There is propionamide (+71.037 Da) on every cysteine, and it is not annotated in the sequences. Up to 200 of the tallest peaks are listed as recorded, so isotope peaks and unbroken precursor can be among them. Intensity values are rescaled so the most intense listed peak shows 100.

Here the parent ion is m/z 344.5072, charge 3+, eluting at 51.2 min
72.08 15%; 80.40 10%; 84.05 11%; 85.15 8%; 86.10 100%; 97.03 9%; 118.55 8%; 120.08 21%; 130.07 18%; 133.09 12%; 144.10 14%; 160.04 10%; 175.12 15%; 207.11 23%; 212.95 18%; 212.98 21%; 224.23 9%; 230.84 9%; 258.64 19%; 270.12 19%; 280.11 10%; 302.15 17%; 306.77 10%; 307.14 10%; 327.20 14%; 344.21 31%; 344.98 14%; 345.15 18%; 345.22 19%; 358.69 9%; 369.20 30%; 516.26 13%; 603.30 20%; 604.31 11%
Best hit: EWLSFGHR
Match confidence: 0.50
Lower-ranked matches: EWISFGHR (0.50)
Fragment ions (first sequence): 84.05 Imm-E-H2O, 86.10 Imm-L/I, 120.08 Imm-F, 175.12 y1, 258.64 y4^2, 302.15 y5^2, 358.69 y6^2, 369.20 y3, 516.26 y4, 603.30 y5, 604.31 y5+i

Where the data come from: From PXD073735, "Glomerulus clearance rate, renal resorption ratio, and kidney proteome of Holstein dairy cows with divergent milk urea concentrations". Sample origin: Bos taurus. The protease here was trypsin. The instrument was Q Exactive HF.